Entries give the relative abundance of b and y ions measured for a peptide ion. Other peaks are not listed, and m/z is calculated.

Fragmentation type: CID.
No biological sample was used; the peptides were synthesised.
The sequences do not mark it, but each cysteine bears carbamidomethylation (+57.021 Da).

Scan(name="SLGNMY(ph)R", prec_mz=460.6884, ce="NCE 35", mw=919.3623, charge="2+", mz=[720.253, 201.123, 418.149, 549.189, 663.232, 360.630, 372.188, 417.172, 258.145, 175.119, 503.228, 746.258], ab=[1.00, 0.22, 0.14, 0.11, 0.07, 0.06, 0.06, 0.05, 0.04, 0.03, 0.03, 0.01], label=["y5", "b2", "y2", "y3", "y4", "y5++", "b4", "y6++", "b3", "y1", "b5", "b6"])

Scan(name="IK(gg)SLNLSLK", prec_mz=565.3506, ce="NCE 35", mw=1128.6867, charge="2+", mz=[556.345, 774.472, 508.809, 356.229, 687.440, 983.588, 443.261, 870.504, 260.197, 347.229, 460.313, 574.356, 670.388, 783.472, 492.298, 387.740, 1016.610, 344.224, 392.240, 435.756], ab=[1.00, 0.34, 0.21, 0.10, 0.07, 0.07, 0.06, 0.05, 0.04, 0.04, 0.04, 0.04, 0.04, 0.04, 0.03, 0.02, 0.02, 0.01, 0.01, 0.01], label=["b4", "y7", "y8++", "b2", "y6", "b8", "b3", "b7", "y2", "y3", "y4", "y5", "b5", "b6", "b8++", "y7++", "y8", "y6++", "b6++", "b7++"])

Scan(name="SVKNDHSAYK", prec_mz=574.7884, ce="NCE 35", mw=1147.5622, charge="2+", mz=[481.738, 834.374, 605.304, 544.273, 1002.464, 962.469, 468.245, 501.736, 720.331, 681.331, 839.401, 310.176, 531.272, 429.246, 381.213, 768.363, 187.108, 315.203, 417.691, 420.204, 341.169], ab=[1.00, 0.50, 0.33, 0.32, 0.21, 0.20, 0.14, 0.13, 0.12, 0.11, 0.11, 0.10, 0.08, 0.06, 0.05, 0.04, 0.02, 0.02, 0.02, 0.02, 0.01], label=["y8++", "y7", "y5", "b5", "b9", "y8", "y4", "b9++", "y6", "b6", "b8", "y2", "y9++", "b4", "y3", "b7", "b2", "b3", "y7++", "b8++", "b6++"])

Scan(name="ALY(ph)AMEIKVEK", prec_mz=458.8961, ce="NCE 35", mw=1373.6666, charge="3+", mz=[595.780, 652.322, 308.705, 428.158, 185.128, 474.265, 503.319, 375.224, 616.403, 759.278, 147.113, 438.747, 499.195, 745.445, 614.788, 630.236], ab=[1.00, 0.13, 0.10, 0.05, 0.04, 0.04, 0.04, 0.03, 0.03, 0.03, 0.02, 0.02, 0.02, 0.02, 0.01, 0.01], label=["y9++", "y10++", "y5++", "b3", "b2", "y8++", "y4", "y3", "y5", "b6", "y1", "y7++", "b4", "y6", "b10++", "b5"])

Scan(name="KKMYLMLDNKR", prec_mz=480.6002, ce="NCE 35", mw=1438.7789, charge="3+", mz=[656.349, 592.302, 645.368, 532.284, 445.250, 175.119, 388.708, 417.257, 323.188, 526.781, 776.408, 209.132, 398.216, 266.646, 664.385, 795.426, 454.758, 633.341, 303.214, 512.272, 551.301, 889.492, 1023.537, 257.197, 276.154, 332.696, 1052.556], ab=[1.00, 0.49, 0.24, 0.22, 0.11, 0.09, 0.09, 0.09, 0.08, 0.08, 0.08, 0.06, 0.06, 0.04, 0.04, 0.04, 0.03, 0.03, 0.02, 0.02, 0.02, 0.02, 0.02, 0.01, 0.01, 0.01, 0.01], label=["y10++", "y9++", "y5", "y4", "y7++", "y1", "y6++", "y3", "y5++", "y8++", "y6", "y3++", "b6++", "y4++", "b5", "b6", "b7++", "b10++", "y2", "b8++", "b4", "y7", "b8", "b2", "b4++", "b5++", "y8"])

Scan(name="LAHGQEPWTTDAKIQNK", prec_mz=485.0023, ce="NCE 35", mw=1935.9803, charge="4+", mz=[434.566, 509.780, 651.346, 351.219, 602.820, 597.632, 636.310, 460.225, 618.786, 318.659, 367.185, 459.256, 510.749, 584.960, 507.267, 502.298, 608.639, 408.732, 340.189, 479.237, 322.187, 389.214, 402.216, 477.581, 561.272, 733.363, 315.700, 559.618, 654.304, 919.442], ab=[1.00, 0.74, 0.64, 0.37, 0.32, 0.31, 0.31, 0.29, 0.19, 0.17, 0.17, 0.16, 0.13, 0.08, 0.06, 0.05, 0.05, 0.04, 0.03, 0.03, 0.02, 0.02, 0.02, 0.02, 0.02, 0.02, 0.01, 0.01, 0.01, 0.01], label=["y11+++", "y9++", "y11++", "y6++", "y10++", "b16+++", "b6", "b8++", "b11++", "b6++", "b7++", "y8++", "b9++", "y15+++", "b5", "y4", "y16+++", "y7++", "y9+++", "b13+++", "b3", "y3", "y10+++", "y12+++", "b10++", "b7", "y5++", "b15+++", "b12++", "b8"])

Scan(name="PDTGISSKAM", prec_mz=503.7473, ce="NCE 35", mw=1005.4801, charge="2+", mz=[523.254, 794.408, 484.240, 429.222, 693.360, 213.087, 786.399, 314.135, 857.436, 436.222, 636.339, 221.095, 371.156, 909.435, 571.272, 349.190, 347.184, 455.221, 658.304, 150.058, 393.703, 397.707, 262.131, 318.673], ab=[1.00, 0.75, 0.60, 0.47, 0.46, 0.44, 0.40, 0.36, 0.30, 0.23, 0.22, 0.19, 0.18, 0.17, 0.15, 0.10, 0.09, 0.09, 0.08, 0.07, 0.07, 0.07, 0.02, 0.02], label=["y5", "y8", "b5", "b9++", "y7", "b2", "b8", "b3", "b9", "y4", "y6", "y2", "b4", "y9", "b6", "y3", "y7++", "y9++", "b7", "y1", "b8++", "y8++", "y5++", "y6++"])

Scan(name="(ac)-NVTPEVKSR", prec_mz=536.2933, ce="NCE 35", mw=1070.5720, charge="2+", mz=[715.410, 358.208, 408.732, 256.129, 816.457, 357.177, 458.267, 489.314, 449.237, 390.246, 262.151, 618.357, 915.526, 583.272], ab=[1.00, 0.35, 0.32, 0.24, 0.19, 0.16, 0.12, 0.08, 0.06, 0.05, 0.04, 0.03, 0.02, 0.01], label=["y6", "y6++", "y7++", "b2", "y7", "b3", "y8++", "y4", "b8++", "y3", "y2", "y5", "y8", "b5"])

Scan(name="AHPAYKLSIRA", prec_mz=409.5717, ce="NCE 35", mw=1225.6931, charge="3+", mz=[509.806, 209.103, 446.272, 559.356, 391.221, 540.257, 280.182, 359.240, 461.279, 668.352, 425.761], ab=[1.00, 0.28, 0.06, 0.05, 0.04, 0.03, 0.02, 0.02, 0.02, 0.02, 0.01], label=["y9++", "b2", "y4", "y5", "b7++", "b5", "y5++", "y3", "y8++", "b6", "y7++"])

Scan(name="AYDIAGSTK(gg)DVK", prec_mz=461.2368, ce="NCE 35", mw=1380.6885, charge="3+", mz=[574.301, 246.181, 568.765, 235.108, 516.788, 350.135, 655.833, 424.727, 603.346, 534.256, 848.447, 919.484, 396.217, 147.113, 352.701, 591.277, 704.394, 361.208], ab=[1.00, 0.18, 0.17, 0.15, 0.14, 0.10, 0.09, 0.06, 0.06, 0.04, 0.04, 0.04, 0.03, 0.02, 0.02, 0.02, 0.02, 0.01], label=["y10++", "y2", "b10++", "b2", "y9++", "b3", "y11++", "y7++", "y4", "b5", "y7", "y8", "y6++", "y1", "y5++", "b6", "y5", "y3"])

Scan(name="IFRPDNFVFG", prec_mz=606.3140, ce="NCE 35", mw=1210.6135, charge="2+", mz=[568.798, 989.520, 495.264, 223.108, 890.452, 417.261, 795.367, 445.730, 322.176, 583.287, 629.341, 743.383, 951.468], ab=[1.00, 0.81, 0.37, 0.32, 0.10, 0.07, 0.06, 0.05, 0.02, 0.02, 0.02, 0.02, 0.02], label=["b9++", "b8", "b8++", "y2", "b7", "b3", "y7", "b7++", "y3", "y5", "b5", "b6", "y8"])

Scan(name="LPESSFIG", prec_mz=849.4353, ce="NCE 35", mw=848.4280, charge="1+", mz=[774.403, 661.319, 736.351, 514.251, 427.219, 340.187, 510.256], ab=[1.00, 0.79, 0.19, 0.12, 0.07, 0.04, 0.01], label=["b7", "b6", "y7", "b5", "b4", "b3", "y5"])

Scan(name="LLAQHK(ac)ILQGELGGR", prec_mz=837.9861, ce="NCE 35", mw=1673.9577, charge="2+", mz=[829.453, 942.537, 1112.642, 733.436, 588.310, 716.369, 724.902, 1249.701, 1087.662, 625.354, 959.604, 846.520, 781.444, 402.246, 563.330, 1273.726, 689.383, 1386.810, 289.162, 1144.684, 531.289, 1377.760, 1448.797, 544.335, 1500.853, 415.230, 426.271, 471.772, 637.367, 722.420, 750.930, 1443.832, 358.688, 480.305, 693.909], ab=[1.00, 0.76, 0.49, 0.48, 0.44, 0.42, 0.36, 0.35, 0.27, 0.26, 0.23, 0.20, 0.17, 0.16, 0.16, 0.16, 0.10, 0.09, 0.07, 0.07, 0.04, 0.04, 0.04, 0.03, 0.03, 0.02, 0.02, 0.02, 0.02, 0.02, 0.02, 0.02, 0.01, 0.01, 0.01], label=["y8", "y9", "y10", "b6", "y6", "y7", "y13++", "y11", "b9", "y11++", "b8", "b7", "y14++", "y4", "b5", "b11", "y12++", "b12", "y3", "b10", "y5", "y12", "y13", "b9++", "b14", "y8++", "b4", "y9++", "b11++", "b13++", "b14++", "b13", "y7++", "b8++", "b12++"])